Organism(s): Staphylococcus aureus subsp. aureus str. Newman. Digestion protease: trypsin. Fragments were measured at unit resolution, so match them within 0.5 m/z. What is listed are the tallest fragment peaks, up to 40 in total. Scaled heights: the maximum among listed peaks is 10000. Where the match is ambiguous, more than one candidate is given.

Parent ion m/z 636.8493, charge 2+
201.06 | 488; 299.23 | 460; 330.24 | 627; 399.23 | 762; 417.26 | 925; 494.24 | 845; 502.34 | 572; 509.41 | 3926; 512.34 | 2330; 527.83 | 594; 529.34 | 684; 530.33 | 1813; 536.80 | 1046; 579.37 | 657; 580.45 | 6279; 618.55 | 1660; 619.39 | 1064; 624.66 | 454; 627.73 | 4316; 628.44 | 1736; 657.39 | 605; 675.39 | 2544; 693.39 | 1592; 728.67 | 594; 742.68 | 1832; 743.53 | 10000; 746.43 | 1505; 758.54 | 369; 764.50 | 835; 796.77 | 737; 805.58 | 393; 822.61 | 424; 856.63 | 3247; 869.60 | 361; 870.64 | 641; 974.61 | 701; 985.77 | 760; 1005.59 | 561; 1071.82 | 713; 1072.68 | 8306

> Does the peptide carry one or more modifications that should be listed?
Yes, a heavy SILAC label on K12.

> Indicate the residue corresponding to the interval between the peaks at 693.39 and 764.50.
Between the peaks lies a gap of 71.11, matching alanine (A), for which the residue mass is 71.04.

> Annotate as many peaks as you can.
- 201.06: b_2
- 299.23: y_3
- 399.23: b_4-18
- 417.26: b_4
- 502.34: a_5
- 509.41: y_5
- 512.34: b_5-18
- 527.83: y_10-18^2+
- 530.33: b_5
- 536.80: y_10^2+
- 580.45: y_6
- 627.73: parent-18^2+
- 675.39: b_6-18
- 693.39: b_6
- 743.53: y_7
- 746.43: b_7-18
- 764.50: b_7
- 856.63: y_8
- 974.61: b_9
- 985.77: y_9
- 1072.68: y_10

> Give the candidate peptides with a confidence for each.
TVSELYAPISGK(+8) - confident, 99%

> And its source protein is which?
Glycine cleavage system H protein (gcvH, A6QFB6), residues 64 to 75.